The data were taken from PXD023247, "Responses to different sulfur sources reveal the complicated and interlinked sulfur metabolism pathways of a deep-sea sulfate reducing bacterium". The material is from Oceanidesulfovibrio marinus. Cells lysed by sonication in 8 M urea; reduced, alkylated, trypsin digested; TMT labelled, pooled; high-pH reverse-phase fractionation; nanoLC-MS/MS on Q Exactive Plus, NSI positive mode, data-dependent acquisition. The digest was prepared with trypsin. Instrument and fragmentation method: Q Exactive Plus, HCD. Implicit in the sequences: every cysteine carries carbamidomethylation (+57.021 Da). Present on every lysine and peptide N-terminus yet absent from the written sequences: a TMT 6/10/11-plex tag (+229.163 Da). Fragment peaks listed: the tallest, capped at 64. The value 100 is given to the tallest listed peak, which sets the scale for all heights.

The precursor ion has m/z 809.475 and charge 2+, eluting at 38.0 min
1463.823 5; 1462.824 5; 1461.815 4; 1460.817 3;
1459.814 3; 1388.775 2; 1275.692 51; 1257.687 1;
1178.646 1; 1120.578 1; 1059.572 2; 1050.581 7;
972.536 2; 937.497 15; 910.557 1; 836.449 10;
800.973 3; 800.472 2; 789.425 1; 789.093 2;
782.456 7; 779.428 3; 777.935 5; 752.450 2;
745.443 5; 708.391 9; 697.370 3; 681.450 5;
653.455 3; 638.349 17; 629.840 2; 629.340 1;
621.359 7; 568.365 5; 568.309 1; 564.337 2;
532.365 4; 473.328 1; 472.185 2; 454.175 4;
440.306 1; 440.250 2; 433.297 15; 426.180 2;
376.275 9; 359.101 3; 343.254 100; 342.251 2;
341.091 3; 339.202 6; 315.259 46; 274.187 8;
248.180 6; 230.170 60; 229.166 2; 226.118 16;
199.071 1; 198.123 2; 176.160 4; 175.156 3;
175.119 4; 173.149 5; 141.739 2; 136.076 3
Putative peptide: IPQITGASGMGK (high, 99%)
Modified residues: only the fixed ones; Explained intensity: 79%; Bond coverage: 11 of 11; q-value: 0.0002; Observed mass: 1616.935 Da; Residues the ladder does not order: none
Matched peaks: [(343.254, "b1"), (230.170, "whole tag"), (1275.692, "y11"), (315.259, "a1"), (638.349, "y11++"), (226.118, "int PQ"), (937.497, "y8"), (433.297, "y2"), (836.449, "y7"), (376.275, "y1"), (708.391, "y5"), (621.359, "y4"), (1050.581, "y9"), (339.202, "int PQI"), (568.365, "b3"), (681.450, "b4"), (800.973, "precursor-H2O++ M+1"), (653.455, "a4"), (779.428, "y6"), (564.337, "y3"), (800.472, "precursor-H2O++"), (629.840, "y11-NH3++"), (440.250, "int PQIT"), (198.123, "int PQ-CO"), (1257.687, "y11-H2O"), (568.309, "int PQITGA"), (1178.646, "y10"), (910.557, "b7"), (440.306, "b2"), (629.340, "y11-H2O++")]